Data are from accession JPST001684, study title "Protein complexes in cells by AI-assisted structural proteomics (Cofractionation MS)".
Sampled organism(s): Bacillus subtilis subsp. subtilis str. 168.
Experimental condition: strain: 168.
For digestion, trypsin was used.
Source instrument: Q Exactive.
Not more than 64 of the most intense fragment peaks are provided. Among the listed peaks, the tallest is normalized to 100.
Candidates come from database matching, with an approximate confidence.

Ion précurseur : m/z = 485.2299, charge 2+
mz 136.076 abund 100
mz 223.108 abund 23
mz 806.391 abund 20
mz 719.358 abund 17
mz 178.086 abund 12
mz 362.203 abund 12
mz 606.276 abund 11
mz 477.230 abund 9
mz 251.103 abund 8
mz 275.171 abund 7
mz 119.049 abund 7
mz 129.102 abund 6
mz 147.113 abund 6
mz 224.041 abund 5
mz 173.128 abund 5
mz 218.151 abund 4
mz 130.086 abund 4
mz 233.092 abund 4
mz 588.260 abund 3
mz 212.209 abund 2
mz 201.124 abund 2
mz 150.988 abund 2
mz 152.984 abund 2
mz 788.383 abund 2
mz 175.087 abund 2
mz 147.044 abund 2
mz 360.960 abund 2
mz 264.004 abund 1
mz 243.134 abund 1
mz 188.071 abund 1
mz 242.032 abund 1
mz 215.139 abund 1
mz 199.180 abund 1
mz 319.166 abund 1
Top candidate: YSLEDSGAK
Confidence in the match: near certain, 99%
Molecular formula: C41H64N10O17
Precursor mass error: +0.2 ppm
Intensity explained: 84%
Cleavages seen: 8 of 8
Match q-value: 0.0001
From protein: Surfactin synthase subunit 2 (srfAB, Q04747)
Observed mass: 968.445 Da
Labelled peaks: y1 (147.113); y2 (218.151); y3 (275.171); y4 (362.203); y5 (477.230); y6 (606.276); y7 (719.358); y8 (806.391); b2 (251.103); y1-H2O (129.102); y1-NH3 (130.086); y2-NH3 (201.124); y6-H2O (588.260); y8-H2O (788.383); b2-H2O (233.092); a2 (223.108); internal LE-CO (215.139); internal LE (243.134); Imm-Y (136.076)